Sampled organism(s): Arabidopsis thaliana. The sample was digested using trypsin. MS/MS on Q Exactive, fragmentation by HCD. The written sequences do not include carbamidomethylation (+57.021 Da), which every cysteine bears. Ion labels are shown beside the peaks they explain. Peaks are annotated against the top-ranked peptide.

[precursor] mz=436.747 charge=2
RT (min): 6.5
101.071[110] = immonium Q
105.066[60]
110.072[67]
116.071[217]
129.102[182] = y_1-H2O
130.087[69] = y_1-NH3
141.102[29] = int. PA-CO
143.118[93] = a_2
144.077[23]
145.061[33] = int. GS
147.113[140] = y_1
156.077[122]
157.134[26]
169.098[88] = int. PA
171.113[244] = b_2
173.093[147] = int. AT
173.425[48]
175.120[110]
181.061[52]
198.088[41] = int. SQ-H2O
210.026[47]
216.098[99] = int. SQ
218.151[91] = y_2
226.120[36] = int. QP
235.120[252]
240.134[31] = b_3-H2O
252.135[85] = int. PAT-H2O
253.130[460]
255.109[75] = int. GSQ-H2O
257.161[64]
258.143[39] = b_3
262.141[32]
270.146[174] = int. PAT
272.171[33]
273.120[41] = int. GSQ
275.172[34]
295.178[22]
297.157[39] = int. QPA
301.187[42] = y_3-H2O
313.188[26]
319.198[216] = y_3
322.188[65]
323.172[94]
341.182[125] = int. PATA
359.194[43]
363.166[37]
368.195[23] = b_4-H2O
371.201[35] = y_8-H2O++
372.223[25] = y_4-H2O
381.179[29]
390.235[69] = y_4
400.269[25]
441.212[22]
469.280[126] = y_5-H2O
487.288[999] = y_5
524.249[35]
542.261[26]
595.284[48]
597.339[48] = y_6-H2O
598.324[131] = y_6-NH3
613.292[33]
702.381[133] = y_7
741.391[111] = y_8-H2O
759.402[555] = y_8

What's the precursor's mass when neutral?
Subtract 1.00728 from the m/z and multiply the result by 2: 871.479 Da.

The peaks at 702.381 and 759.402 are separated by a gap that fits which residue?
The difference is 57.021, which corresponds to glycine (G), residue mass 57.021.

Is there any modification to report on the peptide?
The answer is no.

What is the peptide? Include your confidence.
IGSQPATAK, probability 0.99